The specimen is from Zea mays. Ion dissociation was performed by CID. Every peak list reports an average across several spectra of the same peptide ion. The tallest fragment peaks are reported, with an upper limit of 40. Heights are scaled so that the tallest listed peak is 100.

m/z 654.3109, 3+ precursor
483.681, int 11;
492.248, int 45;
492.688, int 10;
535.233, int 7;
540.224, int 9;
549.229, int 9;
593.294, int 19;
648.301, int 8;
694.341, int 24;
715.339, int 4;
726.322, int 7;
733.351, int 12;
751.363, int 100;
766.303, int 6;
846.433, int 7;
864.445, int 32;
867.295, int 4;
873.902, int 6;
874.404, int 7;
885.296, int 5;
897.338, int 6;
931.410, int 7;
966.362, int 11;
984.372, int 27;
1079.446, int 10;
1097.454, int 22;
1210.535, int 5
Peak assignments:
492.248	y4
593.294	y5
694.341	y6
751.363	y7
864.445	y8
873.902	y16 2+
931.410	y17 2+
766.303	b7
897.338	b8
984.372	b9
492.688	b9 2+
1097.454	b10
549.229	b10 2+
1210.535	b11
733.351	y7-H2O
846.433	y8-H2O
715.339	y13-NH3 2+
966.362	b9-H2O
483.681	b9-H2O 2+
1079.446	b10-H2O
540.224	b10-H2O 2+
726.322	b14-H2O 2+
648.301	precursor-H2O 3+
874.404	y16 2+ M+1
Leading candidate: VDADNHNMSILGTTPYGR 0.99
Modified residues: none; Theoretical neutral mass: 1959.9109 Da; Share of listed intensity explained: 96%; Order not fixed by the main ion series: A3-N7, P15-R18